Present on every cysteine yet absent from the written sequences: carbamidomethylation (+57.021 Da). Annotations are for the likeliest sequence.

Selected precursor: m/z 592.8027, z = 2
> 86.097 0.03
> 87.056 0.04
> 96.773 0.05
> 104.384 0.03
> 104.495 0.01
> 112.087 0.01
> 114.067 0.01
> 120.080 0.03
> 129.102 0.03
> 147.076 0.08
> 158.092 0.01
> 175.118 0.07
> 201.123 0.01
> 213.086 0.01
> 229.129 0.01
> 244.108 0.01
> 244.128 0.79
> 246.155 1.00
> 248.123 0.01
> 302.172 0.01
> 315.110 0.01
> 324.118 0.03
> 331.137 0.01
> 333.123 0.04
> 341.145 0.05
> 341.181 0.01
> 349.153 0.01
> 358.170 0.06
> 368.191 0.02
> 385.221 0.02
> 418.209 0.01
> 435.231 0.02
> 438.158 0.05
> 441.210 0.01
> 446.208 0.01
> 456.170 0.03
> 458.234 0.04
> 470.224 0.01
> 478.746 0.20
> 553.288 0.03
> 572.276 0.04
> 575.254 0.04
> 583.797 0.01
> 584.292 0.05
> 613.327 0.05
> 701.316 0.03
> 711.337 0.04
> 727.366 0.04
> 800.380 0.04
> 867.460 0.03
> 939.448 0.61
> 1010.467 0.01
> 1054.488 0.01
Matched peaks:
m/z 86.097: imm L/I
m/z 87.056: imm N
m/z 112.087: imm R-NH3
m/z 158.092: y1-NH3
m/z 175.118: y1
m/z 201.123: a2
m/z 213.086: internal PD
m/z 229.129: y2-NH3
m/z 246.155: y2
m/z 341.145: internal ENP
m/z 368.191: b3-NH3
m/z 385.221: b3
m/z 441.210: y4-NH3
m/z 456.170: internal ENPD
m/z 458.234: y4
m/z 470.224: b8++
m/z 478.746: y8++
m/z 572.276: y5
m/z 583.797: p-H2O++
m/z 584.292: p-NH3++
m/z 613.327: b5
m/z 701.316: y6
m/z 727.366: b6
m/z 800.380: y7
m/z 939.448: b8
m/z 1054.488: y9-NH3
Proposed sequence: LDRVENPDAR
Certainty: 99%
Formula: C48H81N17O18 | Monoisotopic mass: 1183.5945 Da | Intensity explained: 63% | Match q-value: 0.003 | Observed mass: 1183.591 Da

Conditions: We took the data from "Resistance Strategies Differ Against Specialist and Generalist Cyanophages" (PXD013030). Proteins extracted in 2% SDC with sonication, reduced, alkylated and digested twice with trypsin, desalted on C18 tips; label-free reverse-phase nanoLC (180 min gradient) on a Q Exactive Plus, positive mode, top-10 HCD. Conditions of this sample: organism: Synechococcus; treatment: cyanophage infection. The digesting enzyme was trypsin. Peptides were fragmented with HCD.